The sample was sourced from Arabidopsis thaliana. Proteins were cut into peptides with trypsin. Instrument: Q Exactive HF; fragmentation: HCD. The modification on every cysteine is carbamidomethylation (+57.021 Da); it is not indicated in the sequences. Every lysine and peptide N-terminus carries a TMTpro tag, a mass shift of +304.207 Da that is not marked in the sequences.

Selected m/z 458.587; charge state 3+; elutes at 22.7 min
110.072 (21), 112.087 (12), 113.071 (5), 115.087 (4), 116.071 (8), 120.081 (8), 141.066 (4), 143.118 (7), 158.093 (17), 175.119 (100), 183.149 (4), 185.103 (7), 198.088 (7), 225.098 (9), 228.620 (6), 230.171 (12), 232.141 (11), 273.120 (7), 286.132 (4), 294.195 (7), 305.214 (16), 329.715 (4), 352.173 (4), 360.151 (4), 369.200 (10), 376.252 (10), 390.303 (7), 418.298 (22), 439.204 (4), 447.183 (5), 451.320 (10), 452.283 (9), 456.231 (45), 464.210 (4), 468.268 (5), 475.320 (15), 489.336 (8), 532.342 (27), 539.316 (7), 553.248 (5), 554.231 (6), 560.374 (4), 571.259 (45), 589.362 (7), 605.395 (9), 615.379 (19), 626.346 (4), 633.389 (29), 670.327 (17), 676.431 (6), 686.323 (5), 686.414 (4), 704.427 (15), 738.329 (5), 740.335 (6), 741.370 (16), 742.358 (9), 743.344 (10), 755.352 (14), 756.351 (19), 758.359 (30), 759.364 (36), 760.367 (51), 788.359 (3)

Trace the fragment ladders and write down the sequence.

In neutral form, the 3+ precursor at m/z 458.587 has a mass of 1372.739 Da.

y series | from C-terminus | start H2O + H+ (19.018):
y1 175.119: +156.101 = R
y2 232.141: +57.022 = G
y3 369.200: +137.059 = H
y4 456.231: +87.031 = S
y5 571.259: +115.028 = D
y6 670.327: +99.068 = V
y7 741.370: +71.043 = A
Intact peptide (MH+) less the final y ion: 632.38 = a gap, left open

Reading the b ions from the N-terminus, with a proton (1.007) as the start:
b1 418.298: +417.291 = L/I with the terminal +304.21
b2 475.320: +57.022 = G
b3 532.342: +57.022 = G
b4 633.389: +101.047 = T
b5 704.427: +71.038 = A

Matched peptide: LGGTAVDSHGR. Calculated mass: 1372.738 Da. Caveat: nothing in these steps tells L from I.

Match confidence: firm, 99%
What each peak is:
175.119: y1
232.141: y2
369.200: y3
185.103: y3^2
456.231: y4
228.620: y4^2
571.259: y5
286.132: y5^2
670.327: y6
741.370: y7
418.298: b1
475.320: b2
532.342: b3
633.389: b4
704.427: b5
158.093: y1-17
352.173: y3-17
439.204: y4-17
553.248: y5-18
554.231: y5-17
615.379: b4-18
686.414: b5-18
390.303: a1
605.395: a4
676.431: a5
225.098: internal SH
110.072: imm(H)
112.087: imm(R-17)
305.214: tag ion